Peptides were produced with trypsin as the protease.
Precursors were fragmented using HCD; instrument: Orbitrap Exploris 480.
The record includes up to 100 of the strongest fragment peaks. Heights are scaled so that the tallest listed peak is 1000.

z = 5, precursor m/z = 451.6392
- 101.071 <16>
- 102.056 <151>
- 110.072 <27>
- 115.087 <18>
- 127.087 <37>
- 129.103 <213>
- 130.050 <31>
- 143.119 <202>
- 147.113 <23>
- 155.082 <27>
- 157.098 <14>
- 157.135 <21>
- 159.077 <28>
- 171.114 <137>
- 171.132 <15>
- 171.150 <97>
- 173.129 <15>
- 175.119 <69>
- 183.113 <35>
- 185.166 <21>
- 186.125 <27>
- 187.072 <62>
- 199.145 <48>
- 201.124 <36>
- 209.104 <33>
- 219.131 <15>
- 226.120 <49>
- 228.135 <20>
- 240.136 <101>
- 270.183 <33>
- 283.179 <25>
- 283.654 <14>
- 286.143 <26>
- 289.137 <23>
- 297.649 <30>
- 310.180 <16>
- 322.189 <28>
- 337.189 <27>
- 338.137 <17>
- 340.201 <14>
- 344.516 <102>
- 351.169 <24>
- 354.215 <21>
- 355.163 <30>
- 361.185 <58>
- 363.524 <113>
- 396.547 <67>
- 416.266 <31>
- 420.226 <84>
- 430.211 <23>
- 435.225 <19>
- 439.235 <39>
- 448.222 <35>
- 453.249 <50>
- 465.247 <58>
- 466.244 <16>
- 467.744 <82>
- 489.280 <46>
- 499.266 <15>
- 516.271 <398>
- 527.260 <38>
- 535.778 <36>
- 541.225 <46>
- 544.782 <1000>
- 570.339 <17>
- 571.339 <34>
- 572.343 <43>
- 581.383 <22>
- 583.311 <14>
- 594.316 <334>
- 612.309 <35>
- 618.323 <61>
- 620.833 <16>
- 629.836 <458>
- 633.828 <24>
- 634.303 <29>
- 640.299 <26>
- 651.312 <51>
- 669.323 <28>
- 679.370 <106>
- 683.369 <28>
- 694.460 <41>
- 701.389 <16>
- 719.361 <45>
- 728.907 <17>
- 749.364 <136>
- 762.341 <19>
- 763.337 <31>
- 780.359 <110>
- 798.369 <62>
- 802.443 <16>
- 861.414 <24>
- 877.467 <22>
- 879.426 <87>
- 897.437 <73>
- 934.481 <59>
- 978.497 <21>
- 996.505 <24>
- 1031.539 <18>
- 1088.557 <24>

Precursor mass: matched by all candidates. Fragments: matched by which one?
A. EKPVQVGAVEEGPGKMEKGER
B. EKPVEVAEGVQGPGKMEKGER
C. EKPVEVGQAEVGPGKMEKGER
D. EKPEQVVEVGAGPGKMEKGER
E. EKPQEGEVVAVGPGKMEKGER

Option: E; peptide: EKPQEGEVVAVGPGKMEKGER.

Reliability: high, 99%
Marked peaks: y10++ at 544.782, y12++ at 629.836, y9++ at 516.271, y11++ at 594.316, int VG-CO at 129.103, int VA-CO at 143.119, a1 at 102.056, int VA at 171.114, y6 at 749.364, y10+++ at 363.524, b7-H2O at 780.359, y13++ at 679.370, y9+++ at 344.516, b2-H2O at 240.136, int VV-CO at 171.150, b8-H2O at 879.426, y12+++ at 420.226, y8++ at 467.744, b8 at 897.437, y1 at 175.119, y11+++ at 396.547, int EG at 187.072, b7 at 798.369, y5 at 618.323, y8 at 934.481, y3 at 361.185, b4-H2O at 465.247, b6-H2O at 651.312, y13+++ at 453.249, int PQ at 226.120, int VV at 199.145, int PQEGE at 541.225, y4 at 489.280, y7++ at 439.235, int GP-CO at 127.087, y10-H2O++ at 535.778, int VVA at 270.183, int PQE at 355.163, b5-H2O++ at 297.649, b6 at 669.323, int EG-CO at 159.077, int GK at 186.125, b3-H2O at 337.189, int GP at 155.082, int PQEGEV at 640.299, int GEV at 286.143, int PGK at 283.179, b9 at 996.505, y10 at 1088.557, y7 at 877.467, int KPQ at 354.215, b9-H2O at 978.497, int AVG at 228.135, y9 at 1031.539, y14++ at 728.907, imm Q at 101.071, y12-H2O++ at 620.833, int VG at 157.098, int GPGK at 340.201